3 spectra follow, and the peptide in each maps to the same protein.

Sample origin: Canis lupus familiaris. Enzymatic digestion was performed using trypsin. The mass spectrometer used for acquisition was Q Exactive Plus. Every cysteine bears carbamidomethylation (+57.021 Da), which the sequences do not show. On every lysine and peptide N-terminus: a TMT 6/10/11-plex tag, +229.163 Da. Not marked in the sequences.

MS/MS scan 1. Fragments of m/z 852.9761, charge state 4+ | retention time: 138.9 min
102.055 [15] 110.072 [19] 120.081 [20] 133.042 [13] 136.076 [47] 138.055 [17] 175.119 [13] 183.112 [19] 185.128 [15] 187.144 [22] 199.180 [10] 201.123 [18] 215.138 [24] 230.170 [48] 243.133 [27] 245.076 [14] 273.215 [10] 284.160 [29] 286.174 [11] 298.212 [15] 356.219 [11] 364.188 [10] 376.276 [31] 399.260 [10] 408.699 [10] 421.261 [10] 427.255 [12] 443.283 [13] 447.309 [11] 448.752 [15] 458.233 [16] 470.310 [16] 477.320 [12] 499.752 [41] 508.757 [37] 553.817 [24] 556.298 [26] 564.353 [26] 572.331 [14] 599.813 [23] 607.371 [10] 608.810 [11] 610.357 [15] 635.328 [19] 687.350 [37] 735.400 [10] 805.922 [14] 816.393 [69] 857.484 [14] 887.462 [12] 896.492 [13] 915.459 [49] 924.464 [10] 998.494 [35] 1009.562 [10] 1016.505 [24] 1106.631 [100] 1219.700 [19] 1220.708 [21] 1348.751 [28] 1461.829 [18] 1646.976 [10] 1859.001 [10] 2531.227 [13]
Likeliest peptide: GGVEDEVTLSAYVTIALLEIPLSTTHPVVR (99%)
Peak identities: E immonium 102.055; H immonium 110.072; Y immonium 136.076; y1 175.119; internal VT-H2O 183.112; internal IA 185.128; internal TL-CO 187.144; internal VT 201.123; internal TL 215.138; whole tag 230.170; internal LE 243.133; internal ED 245.076; internal TIA 286.174; internal IAL 298.212; internal LLE 356.219; internal YVT 364.188; internal TIAL 399.260; internal ALLE 427.255; b3 443.283; y8 2+ 448.752; y4 470.310; y10 2+ 553.817; b4 572.331; y5 607.371; y11 2+ 610.357; b5 687.350; b6 816.393; a7 887.462; y8 896.492; b7 915.459; b8-H2O 998.494; y9 1009.562; b8 1016.505; y10 1106.631; y11 1219.700; y11 M+1 1220.708; y12 1348.751; y13 1461.829

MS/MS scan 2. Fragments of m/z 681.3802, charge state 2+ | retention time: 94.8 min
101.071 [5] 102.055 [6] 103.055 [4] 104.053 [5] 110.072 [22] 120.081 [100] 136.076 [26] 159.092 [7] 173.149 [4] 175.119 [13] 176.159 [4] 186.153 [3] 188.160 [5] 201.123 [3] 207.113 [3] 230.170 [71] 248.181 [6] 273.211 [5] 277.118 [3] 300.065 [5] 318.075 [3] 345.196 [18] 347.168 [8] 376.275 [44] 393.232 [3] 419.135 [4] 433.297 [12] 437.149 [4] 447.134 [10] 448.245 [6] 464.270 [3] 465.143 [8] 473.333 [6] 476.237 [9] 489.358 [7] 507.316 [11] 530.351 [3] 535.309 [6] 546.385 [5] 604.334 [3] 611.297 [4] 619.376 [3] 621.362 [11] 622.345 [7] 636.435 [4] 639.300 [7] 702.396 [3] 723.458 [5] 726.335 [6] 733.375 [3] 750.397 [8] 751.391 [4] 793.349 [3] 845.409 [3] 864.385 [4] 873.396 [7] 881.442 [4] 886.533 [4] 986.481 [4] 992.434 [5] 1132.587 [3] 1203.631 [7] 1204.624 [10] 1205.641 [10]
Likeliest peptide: DMYSFLK (99%)
Peak identities: M immonium 104.053; F immonium 120.081; Y immonium 136.076; whole tag 230.170; b1 345.196; y1 376.275; a2 448.245; b2 476.237; y2 489.358; a3 611.297; y3 636.435; b3 639.300; y4 723.458; b4 726.335; a5 845.409; b5 873.396; y5 886.533; b6 986.481

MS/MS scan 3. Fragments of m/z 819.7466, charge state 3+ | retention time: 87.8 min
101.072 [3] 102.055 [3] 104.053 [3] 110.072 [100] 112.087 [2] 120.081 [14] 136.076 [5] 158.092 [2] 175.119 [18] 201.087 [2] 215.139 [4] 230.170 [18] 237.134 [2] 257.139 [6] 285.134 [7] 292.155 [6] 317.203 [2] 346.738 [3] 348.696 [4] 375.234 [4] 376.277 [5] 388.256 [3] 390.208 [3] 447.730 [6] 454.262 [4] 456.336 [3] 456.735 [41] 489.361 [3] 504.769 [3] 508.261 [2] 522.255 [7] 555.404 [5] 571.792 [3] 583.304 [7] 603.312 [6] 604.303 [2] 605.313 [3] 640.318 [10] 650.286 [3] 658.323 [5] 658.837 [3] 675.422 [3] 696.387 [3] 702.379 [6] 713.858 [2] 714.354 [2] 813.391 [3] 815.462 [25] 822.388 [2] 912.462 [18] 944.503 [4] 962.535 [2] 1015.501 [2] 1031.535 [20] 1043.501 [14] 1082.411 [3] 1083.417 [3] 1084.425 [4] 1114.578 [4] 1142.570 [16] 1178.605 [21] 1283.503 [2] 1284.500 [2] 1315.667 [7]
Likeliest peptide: SHELTDMVHFSEPLTETVR (99%)
Peak identities: E immonium 102.055; M immonium 104.053; H immonium 110.072; R-NH3 immonium 112.087; F immonium 120.081; y1-NH3 158.092; y1 175.119; internal LT 215.139; whole tag 230.170; internal VH 237.134; internal HF-CO 257.139; internal HF 285.134; b3 2+ 292.155; b1 317.203; b4 2+ 348.696; y3 375.234; b6-H2O 2+ 447.730; b2 454.262; b6 2+ 456.735; b7 2+ 522.255; b8 2+ 571.792; b3 583.304; b9 2+ 640.318; b4 696.387; b10 2+ 713.858; y18 3+ 714.354; y7 815.462; y14-NH3 2+ 822.388; b6 912.462; y8 944.503; a7 1015.501; y9 1031.535; b7 1043.501; a8 1114.578; b8 1142.570; y10 1178.605; y11 1315.667

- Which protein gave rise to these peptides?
  Alpha-2-macroglobulin (A2M, A0A8C0PDB0).

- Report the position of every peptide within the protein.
  DMYSFLK (667-673), SHELTDMVHFSEPLTETVR (717-735), GGVEDEVTLSAYVTIALLEIPLSTTHPVVR (1094-1123).

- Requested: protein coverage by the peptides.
  The covered part amounts to 56 of 1475 residues (4%).